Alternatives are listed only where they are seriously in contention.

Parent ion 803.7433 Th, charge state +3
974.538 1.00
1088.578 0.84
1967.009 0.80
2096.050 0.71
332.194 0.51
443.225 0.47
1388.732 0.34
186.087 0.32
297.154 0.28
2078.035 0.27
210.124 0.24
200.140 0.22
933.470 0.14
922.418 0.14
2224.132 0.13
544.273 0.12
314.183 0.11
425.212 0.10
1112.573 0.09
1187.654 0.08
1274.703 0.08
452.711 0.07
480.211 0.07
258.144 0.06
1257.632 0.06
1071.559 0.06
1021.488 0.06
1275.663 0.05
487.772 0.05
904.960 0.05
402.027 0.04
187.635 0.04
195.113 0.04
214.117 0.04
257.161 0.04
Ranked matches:
1) NAKETGGYTVNSVNPFRIEGQK | 99%
PTMs: none | Formula: C104H165N31O35 | Mass error: -0.2 ppm | Explained intensity: 93% | Protein's organism: Nitrososphaera viennensis | Order not fixed by the main ion series: N1-A2, G7-T9, P15-E19, G20-K22
Fragment matches:
974.538: y8
1088.578: y9
1967.009: y18
2096.050: y19
332.194: y3
443.225: b4
1388.732: y12
186.087: b2
297.154: b3-NH3
2078.035: b19
200.140: int(AK)
933.470: y17 2+
922.418: b9
2224.132: y20
544.273: b5
314.183: b3
425.212: b4-H2O
1112.573: y20 2+
1187.654: y10
1274.703: y11
452.711: b9-H2O 2+
258.144: y2-NH3
1071.559: y9-NH3
1021.488: b10
487.772: y8 2+
904.960: y16 2+
214.117: int(VN)
257.161: y2-H2O

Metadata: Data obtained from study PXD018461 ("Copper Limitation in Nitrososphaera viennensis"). Derived from Nitrososphaera viennensis EN76. Conditions of this sample: strain: EN76; material: cells; treatment: copper limitation (TETA chelator); time: 13 days; extract: TRIzol protein extract. Digestion protease: trypsin. Spectrometer: Q Exactive Plus. The software merged each recognised isotope cluster into one peak at charge 1.